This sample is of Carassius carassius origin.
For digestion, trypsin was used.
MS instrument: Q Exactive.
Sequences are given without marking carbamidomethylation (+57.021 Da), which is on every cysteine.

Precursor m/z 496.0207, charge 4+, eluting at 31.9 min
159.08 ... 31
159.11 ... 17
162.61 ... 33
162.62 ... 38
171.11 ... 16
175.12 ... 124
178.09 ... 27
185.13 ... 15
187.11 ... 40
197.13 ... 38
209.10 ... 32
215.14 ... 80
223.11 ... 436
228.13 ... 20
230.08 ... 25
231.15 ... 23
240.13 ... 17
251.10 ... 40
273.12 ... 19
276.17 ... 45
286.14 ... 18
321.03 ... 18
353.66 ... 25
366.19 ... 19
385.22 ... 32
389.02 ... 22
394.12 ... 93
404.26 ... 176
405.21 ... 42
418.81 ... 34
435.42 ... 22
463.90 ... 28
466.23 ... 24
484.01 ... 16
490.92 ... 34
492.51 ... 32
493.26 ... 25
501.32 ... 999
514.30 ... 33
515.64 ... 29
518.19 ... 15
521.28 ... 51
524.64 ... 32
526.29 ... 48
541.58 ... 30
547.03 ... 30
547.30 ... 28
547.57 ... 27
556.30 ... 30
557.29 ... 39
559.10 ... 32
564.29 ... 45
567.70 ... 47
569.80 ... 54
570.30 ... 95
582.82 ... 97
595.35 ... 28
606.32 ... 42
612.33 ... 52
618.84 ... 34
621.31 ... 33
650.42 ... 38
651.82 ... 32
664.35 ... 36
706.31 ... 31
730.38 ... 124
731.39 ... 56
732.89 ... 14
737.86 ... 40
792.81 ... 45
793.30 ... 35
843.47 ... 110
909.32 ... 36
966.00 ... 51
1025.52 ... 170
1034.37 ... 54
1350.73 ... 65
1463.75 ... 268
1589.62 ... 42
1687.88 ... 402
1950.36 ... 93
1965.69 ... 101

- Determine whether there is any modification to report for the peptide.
  No, there is none to report.

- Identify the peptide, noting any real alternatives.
  FKEINNAHAILNDPTKR
Match probability: 99%

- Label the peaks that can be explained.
  y1	175.12
AI internal	185.13
AH internal	209.10
IN internal	228.13
ND internal	230.08
b2	276.17
y3	404.26
b3	405.21
y4	501.32
y9^2	514.30
y14^3	526.29
b10^2	569.80
y6	730.38
y7	843.47
b9	1025.52
y15-H2O	1687.88

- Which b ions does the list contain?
  b2, b3, b9 and b10.

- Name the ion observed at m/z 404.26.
  Peak at m/z 404.26, assigned y3: the last 3 residues (TKR), charge 1+.